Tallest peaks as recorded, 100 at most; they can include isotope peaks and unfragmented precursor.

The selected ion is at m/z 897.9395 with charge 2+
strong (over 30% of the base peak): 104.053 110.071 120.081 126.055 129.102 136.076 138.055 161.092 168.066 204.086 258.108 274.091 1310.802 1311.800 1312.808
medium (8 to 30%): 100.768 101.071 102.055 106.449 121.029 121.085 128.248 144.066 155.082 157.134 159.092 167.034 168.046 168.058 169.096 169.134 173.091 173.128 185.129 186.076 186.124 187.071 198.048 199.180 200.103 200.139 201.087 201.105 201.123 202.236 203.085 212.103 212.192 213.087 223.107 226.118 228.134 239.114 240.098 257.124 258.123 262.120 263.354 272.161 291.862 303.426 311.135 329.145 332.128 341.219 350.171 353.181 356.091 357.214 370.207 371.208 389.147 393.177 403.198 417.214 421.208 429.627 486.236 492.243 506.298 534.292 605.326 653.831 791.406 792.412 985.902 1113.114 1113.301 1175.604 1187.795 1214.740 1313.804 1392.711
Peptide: LASYVAWIDGVMAEGAAA, strong, 90%
PTMs: none; Elemental formula: C81H123N19O25S; Calculated mass: 1793.8658 Da; Bonds covered: 7 of 17; Precursor neutral mass: 1793.864 Da
Ion assignments:
102.055 imm(E)
104.053 imm(M)
136.076 imm(Y)
157.134 a2+
159.092 imm(W)
161.092 y2+
185.129 b2+
272.161 b3+
417.214 b4-H2O+
506.298 a5+
534.292 b5+
605.326 b6+
791.406 b7+
792.412 b7+ M+1
1175.604 b11+

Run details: The digest was prepared with trypsin. Measurements were performed with Q Exactive HF-X as the instrument.